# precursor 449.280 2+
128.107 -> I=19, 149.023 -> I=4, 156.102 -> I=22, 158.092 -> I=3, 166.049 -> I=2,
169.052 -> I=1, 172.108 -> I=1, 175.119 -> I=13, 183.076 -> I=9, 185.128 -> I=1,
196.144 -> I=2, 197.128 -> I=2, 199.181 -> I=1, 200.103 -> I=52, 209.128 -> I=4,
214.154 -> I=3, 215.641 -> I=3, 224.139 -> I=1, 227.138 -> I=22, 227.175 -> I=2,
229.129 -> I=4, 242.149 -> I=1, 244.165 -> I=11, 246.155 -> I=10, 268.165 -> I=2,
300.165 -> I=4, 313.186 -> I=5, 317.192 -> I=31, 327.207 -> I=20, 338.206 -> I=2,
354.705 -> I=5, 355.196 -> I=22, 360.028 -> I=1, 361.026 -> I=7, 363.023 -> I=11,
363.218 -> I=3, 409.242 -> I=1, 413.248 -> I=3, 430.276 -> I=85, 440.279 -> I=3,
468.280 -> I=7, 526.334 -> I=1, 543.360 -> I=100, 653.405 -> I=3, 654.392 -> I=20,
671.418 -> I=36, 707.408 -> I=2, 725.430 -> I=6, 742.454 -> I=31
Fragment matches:
a1	128.107
b1	156.102
y1-NH3	158.092
int. AQ-CO	172.108
y1	175.119
int. LA	185.128
int. IL-CO	199.181
int. AQ	200.103
b2-H2O	209.128
int. QI-CO	214.154
y4^2	215.641
b2	227.138
int. IL	227.175
y2-NH3	229.129
int. QI	242.149
y2	246.155
y3-NH3	300.165
int. AQI	313.186
y3	317.192
b3	355.196
y7-NH3^2	363.218
y4-NH3	413.248
y4	430.276
b4	468.280
y5-NH3	526.334
y5	543.360
y6-NH3	654.392
y6	671.418
y7-NH3	725.430
y7	742.454
Call: (+42.01)-LAQILAAR
Certainty: very strong, 99%
Modified residues: acetylation on the N-terminus
Elemental formula: C40H72N12O11
Intensity explained: 85%
Bond coverage: 7 of 7
Source protein: Deubiquitinase OTUD6B (OTUD6B, Q8N6M0)
Position in protein: 138-145
Stretches of unproven order: none

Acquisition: Taxonomy: Homo sapiens. Digestion protease: trypsin. Ion dissociation was performed by HCD.